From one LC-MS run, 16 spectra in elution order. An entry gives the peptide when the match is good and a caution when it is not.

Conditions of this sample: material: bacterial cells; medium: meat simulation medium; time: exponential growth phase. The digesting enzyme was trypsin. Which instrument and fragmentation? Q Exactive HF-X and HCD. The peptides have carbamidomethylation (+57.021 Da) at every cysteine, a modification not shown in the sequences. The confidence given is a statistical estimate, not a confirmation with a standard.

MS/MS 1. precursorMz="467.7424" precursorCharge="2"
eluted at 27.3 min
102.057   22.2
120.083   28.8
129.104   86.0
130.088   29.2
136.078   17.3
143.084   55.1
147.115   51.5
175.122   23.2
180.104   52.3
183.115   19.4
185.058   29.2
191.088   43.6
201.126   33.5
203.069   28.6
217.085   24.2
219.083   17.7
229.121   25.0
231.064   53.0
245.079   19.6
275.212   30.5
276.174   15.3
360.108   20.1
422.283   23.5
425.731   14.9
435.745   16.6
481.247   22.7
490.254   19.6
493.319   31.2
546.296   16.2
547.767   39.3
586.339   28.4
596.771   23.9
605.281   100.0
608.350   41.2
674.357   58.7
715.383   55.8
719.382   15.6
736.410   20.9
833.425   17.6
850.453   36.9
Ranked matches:
1) LM[+15.9949]QEIER | probable
Matched intensity: 7%; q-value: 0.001
Matched peaks:
| m/z | ion |
|---|---|
| 674.357 | y5 |
| 175.122 | y1 |
| 546.296 | y4 |

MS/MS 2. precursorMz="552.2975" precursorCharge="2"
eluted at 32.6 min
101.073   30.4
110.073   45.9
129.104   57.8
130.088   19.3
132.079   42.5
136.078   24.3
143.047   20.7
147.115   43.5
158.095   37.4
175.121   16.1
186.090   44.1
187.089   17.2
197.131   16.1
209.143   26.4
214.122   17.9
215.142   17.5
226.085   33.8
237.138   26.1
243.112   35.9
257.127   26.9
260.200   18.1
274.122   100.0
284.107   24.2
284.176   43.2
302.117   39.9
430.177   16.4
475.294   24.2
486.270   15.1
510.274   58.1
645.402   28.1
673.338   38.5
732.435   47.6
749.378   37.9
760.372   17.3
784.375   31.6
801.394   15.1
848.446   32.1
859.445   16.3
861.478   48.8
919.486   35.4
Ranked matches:
1) NQESGLTNIK | confident
Matched intensity: 31%; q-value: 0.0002
Matched peaks:
| m/z | ion |
|---|---|
| 129.104 | y1-18 |
| 861.478 | y8 |
| 732.435 | y7 |
| 147.115 | y1 |
| 243.112 | b2 |
| 226.085 | b2-17 |
| 101.073 | Q immonium |
| 645.402 | y6 |
| 475.294 | y4 |
| 130.088 | y1-17 |
| 260.200 | y2 |
| 486.270 | y9-18^2 |
Probable co-eluting peptide: NAAVDATSDIK (2+), giving b2 186.090, b3 257.127, y7 749.378, y8 848.446, y9 919.486

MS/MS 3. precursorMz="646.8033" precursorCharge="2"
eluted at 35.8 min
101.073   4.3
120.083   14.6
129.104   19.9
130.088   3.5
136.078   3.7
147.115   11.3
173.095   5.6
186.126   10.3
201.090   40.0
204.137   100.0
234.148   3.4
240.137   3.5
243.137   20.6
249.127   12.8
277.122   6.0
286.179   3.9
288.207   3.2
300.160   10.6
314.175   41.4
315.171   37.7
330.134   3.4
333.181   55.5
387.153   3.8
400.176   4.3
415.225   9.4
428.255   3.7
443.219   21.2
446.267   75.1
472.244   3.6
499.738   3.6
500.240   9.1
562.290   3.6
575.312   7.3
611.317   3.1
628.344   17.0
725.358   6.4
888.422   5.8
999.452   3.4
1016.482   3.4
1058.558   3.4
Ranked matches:
1) FEQYYDNVSK | probable
Matched intensity: 18%; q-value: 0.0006
Matched peaks:
| m/z | ion |
|---|---|
| 129.104 | y1-18 |
| 120.083 | F immonium |
| 249.127 | a2 |
| 147.115 | y1 |
| 725.358 | y6 |
| 277.122 | b2 |
| 888.422 | y7 |
| 101.073 | Q immonium |
| 136.078 | Y immonium |
| 562.290 | y5 |
| 499.738 | y8-18^2 |
| 130.088 | y1-17 |
| 1016.482 | y8 |
| 234.148 | y2 |
| 999.452 | y8-17 |

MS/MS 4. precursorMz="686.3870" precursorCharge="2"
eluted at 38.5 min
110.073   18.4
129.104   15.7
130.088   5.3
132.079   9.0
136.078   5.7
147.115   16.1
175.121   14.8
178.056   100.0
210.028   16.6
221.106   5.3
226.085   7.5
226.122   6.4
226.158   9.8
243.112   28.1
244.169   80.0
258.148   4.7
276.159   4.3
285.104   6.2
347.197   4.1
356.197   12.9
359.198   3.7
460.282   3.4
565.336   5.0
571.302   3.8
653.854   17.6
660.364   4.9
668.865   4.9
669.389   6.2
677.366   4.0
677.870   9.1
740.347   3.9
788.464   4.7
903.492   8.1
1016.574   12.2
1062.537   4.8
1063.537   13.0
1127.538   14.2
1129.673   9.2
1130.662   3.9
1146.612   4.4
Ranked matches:
1) NQLLDKAELAEK | confident
Matched intensity: 30%; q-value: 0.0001
Matched peaks:
| m/z | ion |
|---|---|
| 243.112 | b2 |
| 147.115 | y1 |
| 129.104 | y1-18 |
| 356.197 | b3 |
| 1016.574 | y9 |
| 1129.673 | y10 |
| 677.870 | prec-17^2 |
| 903.492 | y8 |
| 226.085 | b2-17 |
| 130.088 | y1-17 |
| 565.336 | y10^2 |
| 660.364 | y6 |
| 788.464 | y7 |
| 258.148 | y2-18 |
| 276.159 | y2 |
| 347.197 | y3 |
| 460.282 | y4 |

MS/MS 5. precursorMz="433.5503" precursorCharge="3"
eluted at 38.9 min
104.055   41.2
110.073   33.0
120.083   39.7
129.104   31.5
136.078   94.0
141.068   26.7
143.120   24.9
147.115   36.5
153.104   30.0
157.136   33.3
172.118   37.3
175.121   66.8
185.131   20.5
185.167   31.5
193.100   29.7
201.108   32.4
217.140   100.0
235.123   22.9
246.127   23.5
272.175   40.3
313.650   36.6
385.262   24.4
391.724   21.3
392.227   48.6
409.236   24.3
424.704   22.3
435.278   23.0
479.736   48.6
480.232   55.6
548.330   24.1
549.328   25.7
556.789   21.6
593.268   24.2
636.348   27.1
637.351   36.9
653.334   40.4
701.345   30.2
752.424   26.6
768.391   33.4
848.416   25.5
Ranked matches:
1) ADGYADFFHKK | possible
Matched peaks:
| m/z | ion |
|---|---|
| 136.078 | Y immonium |
| 120.083 | F immonium |
| 147.115 | y1 |
| 110.073 | H immonium |
| 556.789 | y9^2 |

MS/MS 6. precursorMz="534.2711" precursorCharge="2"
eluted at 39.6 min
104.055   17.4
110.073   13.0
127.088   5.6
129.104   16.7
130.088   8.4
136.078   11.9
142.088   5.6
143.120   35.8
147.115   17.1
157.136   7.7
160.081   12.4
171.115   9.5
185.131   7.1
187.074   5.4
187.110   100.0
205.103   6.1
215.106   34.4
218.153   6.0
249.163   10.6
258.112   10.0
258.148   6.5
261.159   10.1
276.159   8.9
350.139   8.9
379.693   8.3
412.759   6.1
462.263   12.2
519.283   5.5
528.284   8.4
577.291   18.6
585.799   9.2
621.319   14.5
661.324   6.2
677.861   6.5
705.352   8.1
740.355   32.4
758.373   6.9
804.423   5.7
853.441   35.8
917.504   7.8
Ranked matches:
1) DVLYDSVEK | probable
Matched intensity: 53%; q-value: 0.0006
Matched peaks:
| m/z | ion |
|---|---|
| 187.110 | a2 |
| 853.441 | y7 |
| 215.106 | b2 |
| 740.355 | y6 |
| 577.291 | y5 |
| 147.115 | y1 |
| 129.104 | y1-18 |
| 462.263 | y4 |
| 136.078 | Y immonium |
| 276.159 | y2 |
| 130.088 | y1-17 |
| 258.148 | y2-18 |
Probable co-eluting peptide: MTAQHILVADEATAK (3+), giving y2 218.153, y5 519.283, y7 705.352, y8 804.423, y9 917.504

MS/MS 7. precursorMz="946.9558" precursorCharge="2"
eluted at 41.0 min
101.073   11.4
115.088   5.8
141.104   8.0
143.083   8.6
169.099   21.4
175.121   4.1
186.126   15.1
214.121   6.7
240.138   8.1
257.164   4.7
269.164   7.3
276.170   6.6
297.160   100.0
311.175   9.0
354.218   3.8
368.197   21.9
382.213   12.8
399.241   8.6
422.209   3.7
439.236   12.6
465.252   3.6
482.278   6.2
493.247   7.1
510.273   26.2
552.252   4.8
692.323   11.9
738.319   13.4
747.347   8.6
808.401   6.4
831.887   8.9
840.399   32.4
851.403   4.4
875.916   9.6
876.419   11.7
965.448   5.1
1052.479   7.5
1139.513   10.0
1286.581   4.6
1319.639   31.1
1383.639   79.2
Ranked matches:
1) AAAPAQPFSSNLGEM[+15.9949]ETR | confident
Matched intensity: 93%; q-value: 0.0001
Matched peaks:
| m/z | ion |
|---|---|
| 297.160 | int PAQ |
| 1383.639 | y12 |
| 840.399 | y15^2 |
| 1319.639 | y12-64 |
| 510.273 | b6 |
| 368.197 | int APAQ |
| 169.099 | int AP |
| 186.126 | a3 |
| 738.319 | y6 |
| 382.213 | b5 |
| 692.323 | y12^2 |
| 876.419 | y16^2 isotope |
| 101.073 | Q immonium |
| 1139.513 | y10 |
| 875.916 | y16^2 |
| 311.175 | b4 |
| 831.887 | y15-17^2 |
| 143.083 | b2 |
| 747.347 | y13-18^2 |
| 240.138 | int AAP |
| 141.104 | int AP-28 |
| 1052.479 | y9 |
| 493.247 | b6-17 |
| 214.121 | b3 |
| 276.170 | y2 |
| 808.401 | y15-64^2 |
| 482.278 | a6 |
| 115.088 | a2 |
| 965.448 | y8 |
| 552.252 | y4 |
| 1286.581 | y11 |
| 851.403 | y7 |
| 175.121 | y1 |
| 354.218 | a5 |

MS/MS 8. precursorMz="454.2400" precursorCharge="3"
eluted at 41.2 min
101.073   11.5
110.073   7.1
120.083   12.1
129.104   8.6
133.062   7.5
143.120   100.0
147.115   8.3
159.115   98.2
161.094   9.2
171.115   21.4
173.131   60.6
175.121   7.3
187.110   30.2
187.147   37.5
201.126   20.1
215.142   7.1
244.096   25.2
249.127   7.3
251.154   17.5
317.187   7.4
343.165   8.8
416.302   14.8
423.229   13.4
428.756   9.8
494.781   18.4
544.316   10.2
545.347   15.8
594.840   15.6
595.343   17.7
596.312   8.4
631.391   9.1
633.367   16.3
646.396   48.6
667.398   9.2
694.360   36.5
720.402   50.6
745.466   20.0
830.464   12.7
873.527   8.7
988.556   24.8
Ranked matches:
1) TSDQVYHELLR | probable
Matched intensity: 5%; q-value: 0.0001
Matched peaks:
| m/z | ion |
|---|---|
| 830.464 | y6 |
| 161.094 | a2 |
| 667.398 | y5 |
| 175.121 | y1 |
| 110.073 | H immonium |

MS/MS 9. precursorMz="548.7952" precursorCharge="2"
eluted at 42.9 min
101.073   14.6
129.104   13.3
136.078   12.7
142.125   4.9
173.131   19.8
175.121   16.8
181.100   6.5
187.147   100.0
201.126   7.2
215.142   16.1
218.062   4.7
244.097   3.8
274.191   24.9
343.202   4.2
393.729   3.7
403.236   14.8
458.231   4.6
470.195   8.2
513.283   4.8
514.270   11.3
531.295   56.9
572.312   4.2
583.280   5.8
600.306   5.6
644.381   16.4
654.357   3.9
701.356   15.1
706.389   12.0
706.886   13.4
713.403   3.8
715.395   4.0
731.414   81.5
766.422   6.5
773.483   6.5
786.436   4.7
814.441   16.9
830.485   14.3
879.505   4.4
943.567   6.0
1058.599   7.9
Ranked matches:
1) YCTEVLLAK | possible
Matched peaks:
| m/z | ion |
|---|---|
| 136.078 | Y immonium |
| 201.126 | y2-17 |
| 773.483 | y7 |

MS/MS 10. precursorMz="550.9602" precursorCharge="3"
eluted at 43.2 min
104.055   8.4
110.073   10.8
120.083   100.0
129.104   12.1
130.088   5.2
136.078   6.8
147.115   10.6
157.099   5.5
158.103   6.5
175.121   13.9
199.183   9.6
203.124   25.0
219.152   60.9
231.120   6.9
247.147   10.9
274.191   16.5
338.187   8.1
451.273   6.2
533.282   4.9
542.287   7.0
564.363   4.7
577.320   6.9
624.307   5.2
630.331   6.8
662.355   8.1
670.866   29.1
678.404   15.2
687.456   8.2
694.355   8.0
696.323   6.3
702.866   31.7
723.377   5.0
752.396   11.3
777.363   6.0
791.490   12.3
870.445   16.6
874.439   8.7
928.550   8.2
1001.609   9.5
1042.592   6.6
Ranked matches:
1) FVSM[+15.9949]QNHLNLLYR | confident
Matched intensity: 65%; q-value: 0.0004
Matched peaks:
| m/z | ion |
|---|---|
| 120.083 | F immonium |
| 219.152 | a2 |
| 702.866 | y11^2 |
| 670.866 | y11-64^2 |
| 678.404 | y5 |
| 175.121 | y1 |
| 791.490 | y6 |
| 752.396 | y12^2 |
| 247.147 | b2 |
| 110.073 | H immonium |
| 104.055 | M immonium |
| 928.550 | y7 |
| 338.187 | y2 |
| 694.355 | y11-17^2 |
| 577.320 | y9-17^2 |
| 136.078 | Y immonium |
| 1042.592 | y8 |
| 451.273 | y3 |
| 564.363 | y4 |

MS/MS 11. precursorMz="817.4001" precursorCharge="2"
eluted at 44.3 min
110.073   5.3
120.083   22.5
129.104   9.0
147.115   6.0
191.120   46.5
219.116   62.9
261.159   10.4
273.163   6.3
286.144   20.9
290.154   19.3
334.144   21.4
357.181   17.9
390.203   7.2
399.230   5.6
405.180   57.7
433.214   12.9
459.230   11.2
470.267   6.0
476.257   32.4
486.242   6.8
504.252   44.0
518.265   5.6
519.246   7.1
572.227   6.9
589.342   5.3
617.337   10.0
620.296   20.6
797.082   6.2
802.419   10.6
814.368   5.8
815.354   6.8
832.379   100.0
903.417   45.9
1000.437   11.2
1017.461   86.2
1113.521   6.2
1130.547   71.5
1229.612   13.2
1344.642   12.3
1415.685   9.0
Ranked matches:
1) AFADVINAPDTEENK | confident
Matched intensity: 93%; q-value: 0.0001
Matched peaks:
| m/z | ion |
|---|---|
| 832.379 | y7 |
| 1017.461 | y9 |
| 1130.547 | y10 |
| 219.116 | b2 |
| 405.180 | b4 |
| 191.120 | a2 |
| 903.417 | y8 |
| 504.252 | b5 |
| 476.257 | a5 |
| 120.083 | F immonium |
| 334.144 | int FAD |
| 286.144 | int ADV |
| 620.296 | y5 |
| 290.154 | b3 |
| 1229.612 | y11 |
| 433.214 | int FADV |
| 1344.642 | y12 |
| 1000.437 | y9-17 |
| 802.419 | b8 |
| 261.159 | y2 |
| 617.337 | b6 |
| 1415.685 | y13 |
| 129.104 | y1-18 |
| 390.203 | y3 |
| 519.246 | y4 |
| 572.227 | int PDTEE |
| 815.354 | y7-17 |
| 486.242 | b5-18 |
| 1113.521 | y10-17 |
| 147.115 | y1 |
| 814.368 | y7-18 |
| 399.230 | int ADVI |
| 589.342 | a6 |

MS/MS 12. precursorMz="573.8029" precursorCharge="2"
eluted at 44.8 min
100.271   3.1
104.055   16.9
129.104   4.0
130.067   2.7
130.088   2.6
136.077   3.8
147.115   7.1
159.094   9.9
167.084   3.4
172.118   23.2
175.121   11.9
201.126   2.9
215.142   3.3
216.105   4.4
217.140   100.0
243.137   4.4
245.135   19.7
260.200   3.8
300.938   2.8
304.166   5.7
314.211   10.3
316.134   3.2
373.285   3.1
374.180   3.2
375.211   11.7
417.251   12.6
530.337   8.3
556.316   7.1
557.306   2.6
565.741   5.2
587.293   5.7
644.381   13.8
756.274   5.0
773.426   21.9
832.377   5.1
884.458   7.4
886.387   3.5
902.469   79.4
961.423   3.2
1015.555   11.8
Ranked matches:
1) MIEENILER | confident
Matched intensity: 70%; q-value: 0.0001
Matched peaks:
| m/z | ion |
|---|---|
| 217.140 | a2 |
| 902.469 | y7 |
| 773.426 | y6 |
| 245.135 | b2 |
| 104.055 | M immonium |
| 644.381 | y5 |
| 417.251 | y3 |
| 175.121 | y1 |
| 1015.555 | y8 |
| 530.337 | y4 |
| 884.458 | y7-18 |
| 304.166 | y2 |
| 243.137 | int IE |
| 215.142 | int IE-28 |
| 374.180 | b3 |
Probable co-eluting peptide: WENMPDPMK (2+), giving y1 147.115, b2 316.134, y3 375.211, y5 587.293, y7 832.377, y8 961.423

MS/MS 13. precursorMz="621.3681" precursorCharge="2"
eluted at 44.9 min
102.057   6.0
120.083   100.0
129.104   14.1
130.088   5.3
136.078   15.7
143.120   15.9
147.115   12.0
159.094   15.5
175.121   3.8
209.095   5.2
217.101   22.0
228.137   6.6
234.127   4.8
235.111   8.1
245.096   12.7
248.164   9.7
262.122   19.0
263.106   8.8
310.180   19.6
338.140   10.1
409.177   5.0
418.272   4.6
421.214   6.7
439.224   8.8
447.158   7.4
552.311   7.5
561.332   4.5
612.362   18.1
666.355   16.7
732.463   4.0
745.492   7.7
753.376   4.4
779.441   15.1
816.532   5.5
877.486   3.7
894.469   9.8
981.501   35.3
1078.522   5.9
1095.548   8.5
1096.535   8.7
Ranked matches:
1) QPEAATLIAVTK | probable
Matched intensity: 21%; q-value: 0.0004
Matched peaks:
| m/z | ion |
|---|---|
| 612.362 | prec-18^2 |
| 129.104 | y1-18 |
| 147.115 | y1 |
| 338.140 | b3-17 |
| 248.164 | y2 |
| 745.492 | y7 |
| 102.057 | E immonium |
| 816.532 | y8 |
| 130.088 | y1-17 |
| 209.095 | b2-17 |
| 409.177 | b4-17 |
| 418.272 | y4 |
| 877.486 | b9-18 |
Probable co-eluting peptide: FNSDINLEYK (2+), giving b2 262.122, y2 310.180, y3 439.224, y4 552.311, y5 666.355, y6 779.441, y7 894.469, y8 981.501, y9 1095.548

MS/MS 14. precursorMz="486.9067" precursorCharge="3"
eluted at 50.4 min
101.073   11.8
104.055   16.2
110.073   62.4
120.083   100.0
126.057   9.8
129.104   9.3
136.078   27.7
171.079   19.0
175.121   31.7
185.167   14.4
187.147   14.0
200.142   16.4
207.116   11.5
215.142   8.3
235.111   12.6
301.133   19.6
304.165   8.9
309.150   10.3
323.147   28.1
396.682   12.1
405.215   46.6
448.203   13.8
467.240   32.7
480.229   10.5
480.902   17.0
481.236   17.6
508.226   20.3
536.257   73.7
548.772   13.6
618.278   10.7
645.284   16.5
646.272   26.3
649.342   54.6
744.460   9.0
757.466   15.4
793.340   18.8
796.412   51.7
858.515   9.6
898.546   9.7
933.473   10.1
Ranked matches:
1) QSFYHFLMTER | confident
Matched intensity: 82%; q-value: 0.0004
Matched peaks:
| m/z | ion |
|---|---|
| 120.083 | F immonium |
| 536.257 | y4 |
| 110.073 | H immonium |
| 649.342 | y5 |
| 796.412 | y6 |
| 405.215 | y3 |
| 467.240 | y7^2 |
| 175.121 | y1 |
| 323.147 | b5-18^2 |
| 136.078 | Y immonium |
| 646.272 | b5-17 |
| 508.226 | b4-18 |
| 301.133 | int YH |
| 793.340 | b6-17 |
| 481.236 | prec-18^3 isotope |
| 480.902 | prec-18^3 |
| 645.284 | b5-18 |
| 104.055 | M immonium |
| 448.203 | int FYH |
| 548.772 | y8^2 |
| 235.111 | int SF |
| 396.682 | b6-18^2 |
| 101.073 | a1 |
| 207.116 | int SF-28 |
| 933.473 | y7 |
| 304.165 | y2 |

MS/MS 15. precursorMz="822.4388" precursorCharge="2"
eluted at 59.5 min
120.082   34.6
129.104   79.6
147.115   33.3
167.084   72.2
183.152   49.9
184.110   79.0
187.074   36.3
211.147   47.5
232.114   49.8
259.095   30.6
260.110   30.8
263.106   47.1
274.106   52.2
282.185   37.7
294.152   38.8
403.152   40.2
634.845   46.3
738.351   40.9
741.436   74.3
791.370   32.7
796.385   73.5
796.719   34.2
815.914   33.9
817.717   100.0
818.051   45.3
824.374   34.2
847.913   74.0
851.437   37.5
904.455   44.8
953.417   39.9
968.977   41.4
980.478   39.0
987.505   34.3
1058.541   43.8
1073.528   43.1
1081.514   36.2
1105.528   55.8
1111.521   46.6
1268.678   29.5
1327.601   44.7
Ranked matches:
1) FDLPLAMDPAQIANK | probable
Matched intensity: 22%; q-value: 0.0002
Matched peaks:
| m/z | ion |
|---|---|
| 129.104 | y1-18 |
| 741.436 | y7 |
| 263.106 | b2 |
| 634.845 | y12^2 |
| 1058.541 | y10 |
| 120.082 | F immonium |
| 987.505 | y9 |
| 147.115 | y1 |
| 1268.678 | y12 |
Probable co-eluting peptide: FGISEMEITDEAFR (2+), giving y6 738.351, y7 851.437, y8 980.478, y9 1111.521, y11 1327.601

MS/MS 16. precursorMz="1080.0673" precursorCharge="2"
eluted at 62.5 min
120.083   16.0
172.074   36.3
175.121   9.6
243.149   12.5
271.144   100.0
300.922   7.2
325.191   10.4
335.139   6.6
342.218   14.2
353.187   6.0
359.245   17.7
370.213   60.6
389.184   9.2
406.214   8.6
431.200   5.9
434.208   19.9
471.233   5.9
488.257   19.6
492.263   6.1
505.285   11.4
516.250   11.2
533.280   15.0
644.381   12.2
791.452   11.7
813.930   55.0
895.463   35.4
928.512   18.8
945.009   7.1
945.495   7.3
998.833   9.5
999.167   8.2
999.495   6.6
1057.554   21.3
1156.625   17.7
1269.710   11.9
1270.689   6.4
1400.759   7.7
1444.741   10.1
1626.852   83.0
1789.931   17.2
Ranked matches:
1) GNVVYPEMLVEHFGLDALR | confident
Matched intensity: 80%; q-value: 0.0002
Matched peaks:
| m/z | ion |
|---|---|
| 271.144 | b3 |
| 1626.852 | y14 |
| 370.213 | b4 |
| 813.930 | y14^2 |
| 172.074 | b2 |
| 895.463 | y15^2 |
| 1057.554 | y9 |
| 928.512 | y8 |
| 359.245 | y3 |
| 1156.625 | y10 |
| 1789.931 | y15 |
| 120.083 | F immonium |
| 533.280 | b5 |
| 342.218 | y3-17 |
| 243.149 | a3 |
| 644.381 | y6 |
| 1269.710 | y11 |
| 791.452 | y7 |
| 505.285 | a5 |
| 516.250 | b5-17 |
| 175.121 | y1 |
| 1400.759 | y12 |
| 353.187 | b4-17 |
| 471.233 | int PEML |